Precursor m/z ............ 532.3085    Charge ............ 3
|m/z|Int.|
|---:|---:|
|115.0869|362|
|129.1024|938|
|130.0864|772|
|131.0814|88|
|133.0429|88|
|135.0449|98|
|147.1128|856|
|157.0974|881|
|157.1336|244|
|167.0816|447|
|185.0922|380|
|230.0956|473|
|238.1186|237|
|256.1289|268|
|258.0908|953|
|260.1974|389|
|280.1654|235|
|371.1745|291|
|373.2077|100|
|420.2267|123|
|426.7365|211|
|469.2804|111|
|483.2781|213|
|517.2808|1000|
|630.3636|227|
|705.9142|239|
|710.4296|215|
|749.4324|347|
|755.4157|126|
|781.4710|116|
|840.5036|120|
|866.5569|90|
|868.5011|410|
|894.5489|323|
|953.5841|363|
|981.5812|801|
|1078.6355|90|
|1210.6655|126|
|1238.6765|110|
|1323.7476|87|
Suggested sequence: PSAIQQRAILPC(cam)IK
Chance of being right: 50%
Lower-ranked matches: PSAIQQRAIIPC(cam)IK (50%)
Measured neutral mass: 1593.904 Da
Identified fragments for the first candidate:
y1-18 129.10
y1-17 130.09
immonium C(cam) 133.04
y1 147.11
a2 157.10
b2-18 167.08
b2 185.09
internal-PC(cam)-28 230.10
b3-18 238.12
b3 256.13
internal-PC(cam) 258.09
y2 260.20
internal-LPC(cam) 371.17
y3 420.23
b8^2 426.74
b9^2 483.28
y4 517.28
y5 630.36
y12^2 705.91
y13^2 749.43
b10 1078.64

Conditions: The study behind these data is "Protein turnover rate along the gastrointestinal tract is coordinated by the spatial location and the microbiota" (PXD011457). Sample: Mus musculus. Recorded for this sample: fraction: SAX fraction pH 11. Digest: trypsin. Fragmentation was done with HCD.